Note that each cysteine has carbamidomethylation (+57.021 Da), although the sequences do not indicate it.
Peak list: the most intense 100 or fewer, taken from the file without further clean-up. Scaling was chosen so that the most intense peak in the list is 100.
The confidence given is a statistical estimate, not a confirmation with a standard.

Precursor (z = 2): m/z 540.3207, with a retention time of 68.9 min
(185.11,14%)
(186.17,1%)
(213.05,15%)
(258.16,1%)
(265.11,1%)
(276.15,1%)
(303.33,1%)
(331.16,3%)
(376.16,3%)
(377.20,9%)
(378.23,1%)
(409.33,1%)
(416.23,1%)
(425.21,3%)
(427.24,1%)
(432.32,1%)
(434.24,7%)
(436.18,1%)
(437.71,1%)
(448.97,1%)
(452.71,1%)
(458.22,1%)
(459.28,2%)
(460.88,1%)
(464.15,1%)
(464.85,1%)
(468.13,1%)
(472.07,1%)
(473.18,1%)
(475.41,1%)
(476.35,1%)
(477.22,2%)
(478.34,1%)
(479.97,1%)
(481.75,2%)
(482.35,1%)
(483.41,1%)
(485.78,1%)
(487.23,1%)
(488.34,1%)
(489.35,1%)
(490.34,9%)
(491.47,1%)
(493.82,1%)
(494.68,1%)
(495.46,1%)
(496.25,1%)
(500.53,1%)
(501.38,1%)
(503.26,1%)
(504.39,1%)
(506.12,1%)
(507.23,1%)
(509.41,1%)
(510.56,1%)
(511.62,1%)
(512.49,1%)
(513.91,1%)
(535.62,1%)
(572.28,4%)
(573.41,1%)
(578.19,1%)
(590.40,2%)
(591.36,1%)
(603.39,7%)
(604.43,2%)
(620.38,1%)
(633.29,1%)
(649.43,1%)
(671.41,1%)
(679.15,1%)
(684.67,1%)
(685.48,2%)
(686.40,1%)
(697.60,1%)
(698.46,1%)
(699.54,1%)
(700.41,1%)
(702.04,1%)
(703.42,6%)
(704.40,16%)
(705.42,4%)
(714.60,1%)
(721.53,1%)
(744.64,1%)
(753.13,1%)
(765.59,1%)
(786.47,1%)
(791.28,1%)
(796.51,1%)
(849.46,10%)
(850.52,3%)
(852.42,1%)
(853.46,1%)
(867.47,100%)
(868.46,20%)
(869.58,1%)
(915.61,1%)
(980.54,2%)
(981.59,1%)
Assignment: VIYTILTEK (0.99)
Mass error: -0.5 ppm
Intensity explained: 82%
Neutral mass: 1078.627 Da
Residues the ladder does not order: V1-I2, T7-K9
Fragment annotation: {"185.11": "a2", "213.05": "b2", "376.16": "b3", "377.20": "y3", "378.23": "y3 iso1", "425.21": "y7-H2O++", "434.24": "y7++", "459.28": "b4-H2O", "477.22": "b4", "478.34": "b4 iso1", "481.75": "y8-H2O++", "490.34": "y4", "491.47": "y4 iso1", "572.28": "b5-H2O", "573.41": "b5-H2O iso1", "603.39": "y5", "604.43": "y5 iso1", "685.48": "b6-H2O", "703.42": "b6", "704.40": "y6", "705.42": "y6 iso1", "849.46": "y7-H2O", "867.47": "y7", "868.46": "y7 iso1"}

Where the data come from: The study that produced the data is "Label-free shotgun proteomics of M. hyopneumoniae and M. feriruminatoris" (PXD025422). The study's record names Mesomycoplasma hyopneumoniae 232 and Mycoplasma feriruminatoris. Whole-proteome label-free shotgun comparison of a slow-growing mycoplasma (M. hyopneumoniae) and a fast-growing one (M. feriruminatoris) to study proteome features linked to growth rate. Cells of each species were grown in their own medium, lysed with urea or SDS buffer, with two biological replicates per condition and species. The sample: strain: 232; material: cells; medium: Hayflick medium without glucose with 0.5% sodium pyruvate; time: 48 h growth. Protease for the digest: trypsin. Peptides were fragmented with CID and the spectra were recorded on LTQ Orbitrap Velos. MS2 resolution: low (0.5 m/z tolerance).